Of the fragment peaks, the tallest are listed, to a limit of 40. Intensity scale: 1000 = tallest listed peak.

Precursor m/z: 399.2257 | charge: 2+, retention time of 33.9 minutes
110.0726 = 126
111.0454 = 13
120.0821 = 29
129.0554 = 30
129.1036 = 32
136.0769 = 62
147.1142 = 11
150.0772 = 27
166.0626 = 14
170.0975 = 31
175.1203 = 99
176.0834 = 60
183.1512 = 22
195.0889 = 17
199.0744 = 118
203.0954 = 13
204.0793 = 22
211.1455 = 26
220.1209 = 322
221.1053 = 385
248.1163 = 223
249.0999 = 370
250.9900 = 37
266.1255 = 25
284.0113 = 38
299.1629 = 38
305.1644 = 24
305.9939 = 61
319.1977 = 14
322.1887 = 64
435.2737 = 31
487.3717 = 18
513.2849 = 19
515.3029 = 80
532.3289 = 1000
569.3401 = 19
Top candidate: QHPLFR [fairly high]
Bonds covered: 4 of 5
Neutral mass: 796.437 Da
Order not shown by the fragments: Q1-H2
Ion assignments:
110.0726: immonium H
120.0821: immonium F
175.1203: y1
183.1512: PL-CO internal
211.1455: PL internal
248.1163: b2-H2O
249.0999: b2-NH3
266.1255: b2
305.1644: y2-NH3
322.1887: y2
435.2737: y3
515.3029: y4-NH3
532.3289: y4

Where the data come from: The specimen is from Homo sapiens. The protein sample was treated with trypsin for digestion. The fragments were produced by HCD.